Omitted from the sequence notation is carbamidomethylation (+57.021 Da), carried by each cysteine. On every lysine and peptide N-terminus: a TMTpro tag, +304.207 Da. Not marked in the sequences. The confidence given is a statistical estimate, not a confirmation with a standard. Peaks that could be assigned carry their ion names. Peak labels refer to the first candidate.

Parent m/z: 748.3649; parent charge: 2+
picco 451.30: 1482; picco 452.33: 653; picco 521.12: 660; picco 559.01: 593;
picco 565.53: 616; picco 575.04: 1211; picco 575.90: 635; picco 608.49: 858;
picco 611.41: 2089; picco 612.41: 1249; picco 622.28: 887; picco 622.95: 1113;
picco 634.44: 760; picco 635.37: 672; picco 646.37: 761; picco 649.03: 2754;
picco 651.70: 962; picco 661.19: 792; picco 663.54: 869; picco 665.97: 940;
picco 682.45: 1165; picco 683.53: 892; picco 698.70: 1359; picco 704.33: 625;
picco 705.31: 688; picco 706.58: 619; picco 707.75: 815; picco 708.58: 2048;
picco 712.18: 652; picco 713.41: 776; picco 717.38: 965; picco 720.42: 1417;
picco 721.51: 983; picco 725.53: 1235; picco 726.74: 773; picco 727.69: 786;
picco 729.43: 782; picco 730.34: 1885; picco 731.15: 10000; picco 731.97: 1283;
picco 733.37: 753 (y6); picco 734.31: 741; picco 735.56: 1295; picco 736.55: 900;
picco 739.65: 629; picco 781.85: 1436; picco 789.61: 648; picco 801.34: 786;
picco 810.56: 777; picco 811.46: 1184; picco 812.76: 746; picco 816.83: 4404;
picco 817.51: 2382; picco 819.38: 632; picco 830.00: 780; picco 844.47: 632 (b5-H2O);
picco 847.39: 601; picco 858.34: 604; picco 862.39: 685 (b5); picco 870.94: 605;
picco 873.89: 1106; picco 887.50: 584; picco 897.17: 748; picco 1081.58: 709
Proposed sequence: SCNPVAFSFY (25%)

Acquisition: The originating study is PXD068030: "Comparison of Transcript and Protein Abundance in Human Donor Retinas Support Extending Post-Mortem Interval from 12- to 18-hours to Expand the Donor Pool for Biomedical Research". Organism of origin: Homo sapiens. Conditions of this sample: material: retina (macular punch inferior to fovea); mixed in multiplex: post-mortem interval 12 h and 18 h, 7 donors; fraction: high pH fraction 28% acetonitrile. Proteolytic enzyme: trypsin. Spectra were acquired by CID fragmentation; the instrument was Orbitrap Eclipse. Fragment m/z values are accurate only to about 0.5.